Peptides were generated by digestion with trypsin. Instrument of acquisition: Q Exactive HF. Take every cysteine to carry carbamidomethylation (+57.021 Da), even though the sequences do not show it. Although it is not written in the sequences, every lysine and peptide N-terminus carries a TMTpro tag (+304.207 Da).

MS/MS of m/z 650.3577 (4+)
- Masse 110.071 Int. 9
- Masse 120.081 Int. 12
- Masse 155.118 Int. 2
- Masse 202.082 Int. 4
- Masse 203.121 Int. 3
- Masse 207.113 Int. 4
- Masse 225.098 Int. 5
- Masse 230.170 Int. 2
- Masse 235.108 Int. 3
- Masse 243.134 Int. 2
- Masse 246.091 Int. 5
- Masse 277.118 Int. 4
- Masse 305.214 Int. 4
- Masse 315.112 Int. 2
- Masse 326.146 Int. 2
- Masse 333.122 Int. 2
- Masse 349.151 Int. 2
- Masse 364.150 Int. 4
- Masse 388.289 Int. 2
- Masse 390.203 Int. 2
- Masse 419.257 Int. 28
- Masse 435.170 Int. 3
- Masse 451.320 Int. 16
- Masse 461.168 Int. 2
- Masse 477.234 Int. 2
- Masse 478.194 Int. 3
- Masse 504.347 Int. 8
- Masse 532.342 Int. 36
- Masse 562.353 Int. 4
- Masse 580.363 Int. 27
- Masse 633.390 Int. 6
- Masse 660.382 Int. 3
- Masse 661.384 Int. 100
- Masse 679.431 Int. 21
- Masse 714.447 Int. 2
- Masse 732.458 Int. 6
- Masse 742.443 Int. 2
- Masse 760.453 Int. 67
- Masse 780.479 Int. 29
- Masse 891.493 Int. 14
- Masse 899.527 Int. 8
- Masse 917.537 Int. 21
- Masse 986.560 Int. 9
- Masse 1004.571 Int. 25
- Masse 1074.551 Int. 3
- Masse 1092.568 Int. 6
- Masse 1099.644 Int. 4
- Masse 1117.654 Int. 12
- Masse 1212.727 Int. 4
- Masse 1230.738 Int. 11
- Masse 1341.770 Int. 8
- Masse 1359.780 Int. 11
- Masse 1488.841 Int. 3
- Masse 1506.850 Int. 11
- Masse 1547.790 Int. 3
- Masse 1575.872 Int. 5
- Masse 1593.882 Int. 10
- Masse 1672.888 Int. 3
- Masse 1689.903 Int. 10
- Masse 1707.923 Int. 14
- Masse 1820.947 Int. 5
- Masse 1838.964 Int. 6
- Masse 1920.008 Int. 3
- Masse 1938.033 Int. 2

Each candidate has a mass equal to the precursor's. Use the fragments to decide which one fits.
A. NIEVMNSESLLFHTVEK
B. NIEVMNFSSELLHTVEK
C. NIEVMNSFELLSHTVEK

C

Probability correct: 99%
Explained peaks:
110.071 → H immonium
120.081 → F immonium
202.082 → internal NS
207.113 → internal SF-CO
225.098 → internal SH
235.108 → internal SF
243.134 → internal IE
246.091 → internal MN
277.118 → internal FE
305.214 → cleaved tag
315.112 → internal MNS-H2O
326.146 → internal SHT
333.122 → internal MNS
349.151 → internal NSF
364.150 → internal SFE
390.203 → internal FEL
419.257 → b1
451.320 → y1
477.234 → internal SFEL
478.194 → internal NSFE
504.347 → a2
532.342 → b2
562.353 → y2-H2O
580.363 → y2
633.390 → a3
661.384 → b3
679.431 → y3
732.458 → a4
742.443 → b4-H2O
760.453 → b4
780.479 → y4
891.493 → b5
899.527 → y5-H2O
917.537 → y5
986.560 → y6-H2O
1004.571 → y6
1074.551 → b16 2+
1092.568 → b7
1099.644 → y7-H2O
1117.654 → y7
1212.727 → y8-H2O
1230.738 → y8
1341.770 → y9-H2O
1359.780 → y9
1488.841 → y10-H2O
1506.850 → y10
1575.872 → y11-H2O
1593.882 → y11
1689.903 → y12-H2O
1707.923 → y12
1820.947 → y13-H2O
1838.964 → y13
1938.033 → y14